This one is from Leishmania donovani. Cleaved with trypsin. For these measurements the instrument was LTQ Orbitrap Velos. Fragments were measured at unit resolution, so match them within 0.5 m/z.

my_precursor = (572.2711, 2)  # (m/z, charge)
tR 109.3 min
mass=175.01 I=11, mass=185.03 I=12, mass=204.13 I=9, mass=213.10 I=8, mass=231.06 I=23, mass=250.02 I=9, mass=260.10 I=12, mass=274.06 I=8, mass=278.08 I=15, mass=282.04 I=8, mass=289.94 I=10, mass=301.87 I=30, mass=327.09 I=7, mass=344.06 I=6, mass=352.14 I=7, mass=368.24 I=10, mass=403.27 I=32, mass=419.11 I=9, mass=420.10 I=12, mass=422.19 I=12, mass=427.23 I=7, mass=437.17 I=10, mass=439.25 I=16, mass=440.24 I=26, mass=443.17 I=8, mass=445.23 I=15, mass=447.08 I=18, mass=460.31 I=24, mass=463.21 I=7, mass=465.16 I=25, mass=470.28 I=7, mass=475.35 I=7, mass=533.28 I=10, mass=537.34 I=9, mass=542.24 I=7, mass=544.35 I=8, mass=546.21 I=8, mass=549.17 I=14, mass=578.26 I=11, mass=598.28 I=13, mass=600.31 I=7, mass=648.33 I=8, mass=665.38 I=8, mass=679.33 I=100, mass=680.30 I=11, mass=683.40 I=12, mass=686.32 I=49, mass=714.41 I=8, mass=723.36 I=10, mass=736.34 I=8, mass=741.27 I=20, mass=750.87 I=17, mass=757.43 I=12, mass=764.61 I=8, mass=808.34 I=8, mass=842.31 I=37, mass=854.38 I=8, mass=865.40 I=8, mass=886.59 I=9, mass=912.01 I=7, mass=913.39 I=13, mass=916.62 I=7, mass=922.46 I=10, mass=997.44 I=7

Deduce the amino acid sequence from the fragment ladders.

For the precursor at m/z 572.2711 in charge state 2+, the neutral mass is 1142.528 Da.

y series read C-terminus first; origin at water plus a proton (19.018):
y1 175.01: +155.99 = R
y3 403.27: +228.26 = a gap that may be D + L/I, or E + V, or M + P, or N + N (this step gives no order)
y5 679.33: +276.06 = a gap that may be E + F, or E + M(+15.99), or L/I + Y (this step gives no order)
y6 842.31: +162.98 = Y
y7 913.39: +71.08 = A
Remaining mass between the last y ion and MH+: 230.14 = a gap that may be D + D, or E + T, or M + V (this step gives no order)

b ladder, read from the N-terminal end, beginning with a proton (1.007):
b2 231.06: +230.05 = a gap that may be D + D, or E + T, or M + V (this step gives no order)
b4 465.16: +234.10 = a gap that may be A + Y, or F + S, or H + P, or M(+15.99) + S (this step gives no order)
b5 578.26: +113.10 = L/I
b6 741.27: +163.01 = Y
b7 854.38: +113.11 = L/I
Remainder from the last b ion to MH+ minus water: 271.14 = a gap that may be D + R (this step gives no order)

From b 854.38, y 175.01 and the neutral mass: 115.15 = D

These steps get as far as [230.05 Da]AYLYLDR, leaving the gaps open. L is written for L/I.

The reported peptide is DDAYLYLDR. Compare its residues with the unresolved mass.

230.05 = DD (calculated 230.054)
Whole peptide: calculated 1142.524 Da, measured 1142.528.

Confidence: 99%
Annotation: 679.33: y5; 842.31: y6; 403.27: y3; 465.16: b4; 231.06: b2; 741.27: b6; 447.08: b4-H2O; 913.39: y7; 578.26: b5; 175.01: y1; 680.30: y5 isotope; 437.17: a4; 274.06: a3; 213.10: b2-H2O; 854.38: b7